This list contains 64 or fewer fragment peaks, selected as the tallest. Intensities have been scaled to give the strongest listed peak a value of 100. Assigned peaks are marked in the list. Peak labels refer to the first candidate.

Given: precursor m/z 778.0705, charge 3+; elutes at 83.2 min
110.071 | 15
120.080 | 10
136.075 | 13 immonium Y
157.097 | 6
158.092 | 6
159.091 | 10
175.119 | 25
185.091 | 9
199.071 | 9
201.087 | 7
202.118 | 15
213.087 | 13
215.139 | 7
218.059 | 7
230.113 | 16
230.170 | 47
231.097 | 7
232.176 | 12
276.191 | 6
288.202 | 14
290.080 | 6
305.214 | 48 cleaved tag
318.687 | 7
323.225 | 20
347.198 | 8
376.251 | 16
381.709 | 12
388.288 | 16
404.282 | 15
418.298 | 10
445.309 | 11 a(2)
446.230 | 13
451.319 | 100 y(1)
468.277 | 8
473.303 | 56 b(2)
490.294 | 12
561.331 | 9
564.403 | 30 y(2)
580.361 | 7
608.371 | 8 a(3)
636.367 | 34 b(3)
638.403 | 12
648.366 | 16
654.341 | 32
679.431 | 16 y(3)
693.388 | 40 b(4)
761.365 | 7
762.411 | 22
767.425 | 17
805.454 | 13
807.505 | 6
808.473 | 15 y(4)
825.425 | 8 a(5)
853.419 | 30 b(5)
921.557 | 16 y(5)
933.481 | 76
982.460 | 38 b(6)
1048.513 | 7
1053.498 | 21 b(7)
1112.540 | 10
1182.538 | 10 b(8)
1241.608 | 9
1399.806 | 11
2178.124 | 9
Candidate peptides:
- [+304.2071]-PAYGC[+57.0215]EAETQIEDIK[+304.2071] (prob. 0.99)
PTMs: a TMTpro tag on the N-terminus, carbamidomethylation on C5 and a TMTpro tag on K15
Elemental formula: C89[13C]14H164N20[15N]4O34S
Intensity explained: 43%
Backbone bonds with an ion: 12 of 14
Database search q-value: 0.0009
Organism: Mus musculus
Neutral mass: 2331.190 Da

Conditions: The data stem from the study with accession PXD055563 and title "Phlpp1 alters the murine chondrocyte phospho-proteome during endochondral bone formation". The sample material stems from Mus musculus. Cleaved with trypsin. Measurements were performed with Orbitrap Fusion Lumos as the instrument.